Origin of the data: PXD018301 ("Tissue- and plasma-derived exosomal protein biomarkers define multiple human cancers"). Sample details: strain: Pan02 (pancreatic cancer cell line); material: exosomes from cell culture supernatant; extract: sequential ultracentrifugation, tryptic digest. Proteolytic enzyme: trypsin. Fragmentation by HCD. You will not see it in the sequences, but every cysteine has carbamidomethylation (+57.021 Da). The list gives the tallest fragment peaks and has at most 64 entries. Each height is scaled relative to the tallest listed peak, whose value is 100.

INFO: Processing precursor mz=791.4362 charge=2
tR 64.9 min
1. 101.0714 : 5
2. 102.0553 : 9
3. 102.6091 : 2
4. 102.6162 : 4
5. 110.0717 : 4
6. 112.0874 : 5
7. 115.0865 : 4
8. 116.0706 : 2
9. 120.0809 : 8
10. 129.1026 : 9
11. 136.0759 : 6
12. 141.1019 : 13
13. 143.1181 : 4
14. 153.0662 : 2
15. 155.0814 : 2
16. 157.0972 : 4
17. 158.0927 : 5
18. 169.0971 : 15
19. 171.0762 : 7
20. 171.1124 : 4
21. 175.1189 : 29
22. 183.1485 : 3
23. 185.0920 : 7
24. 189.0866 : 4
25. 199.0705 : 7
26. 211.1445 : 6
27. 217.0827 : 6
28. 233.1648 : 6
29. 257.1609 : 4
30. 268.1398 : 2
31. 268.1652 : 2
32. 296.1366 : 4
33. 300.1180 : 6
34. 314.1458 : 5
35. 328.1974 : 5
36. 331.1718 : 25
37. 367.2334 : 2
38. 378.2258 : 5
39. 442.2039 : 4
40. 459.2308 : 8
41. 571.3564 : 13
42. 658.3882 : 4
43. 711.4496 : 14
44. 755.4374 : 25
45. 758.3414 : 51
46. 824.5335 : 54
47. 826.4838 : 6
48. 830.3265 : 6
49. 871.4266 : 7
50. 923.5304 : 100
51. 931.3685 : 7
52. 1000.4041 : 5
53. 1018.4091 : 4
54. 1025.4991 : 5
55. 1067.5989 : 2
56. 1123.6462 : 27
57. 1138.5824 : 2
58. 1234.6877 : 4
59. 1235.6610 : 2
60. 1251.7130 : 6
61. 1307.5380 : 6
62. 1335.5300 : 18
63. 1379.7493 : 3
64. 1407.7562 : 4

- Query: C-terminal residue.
  R (arginine).

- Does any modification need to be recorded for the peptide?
  No, nothing to report.

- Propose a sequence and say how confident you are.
  SSRQPSDLPGIVAVR
Match confidence: 99%
Alternatives: none close

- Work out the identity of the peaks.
  101.07: immonium Q, 112.09: immonium R-17, 143.12: internal GI-28, 155.08: internal PG, 157.10: internal PS-28, 158.09: y1-17, 171.11: internal GI, 175.12: y1, 183.15: internal LP-28, 185.09: internal PS, 211.14: internal LP, 257.16: y2-17, 268.17: internal LPG, 300.12: internal PSD, 314.15: b3-17, 328.20: y3-17, 331.17: b3, 367.23: internal PGIV, 442.20: b4-17, 459.23: b4, 711.45: y7, 758.34: b7, 824.53: y8, 871.43: b8, 1025.50: b10, 1123.65: y11, 1138.58: b11, 1234.69: y12-17, 1251.71: y12, 1407.76: b14

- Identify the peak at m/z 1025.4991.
  The ion at m/z 1025.4991 is b10, corresponding to the first 10 residues (SSRQPSDLPG), charge 1+.

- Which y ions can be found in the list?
  y1, y7, y8, y11 and y12.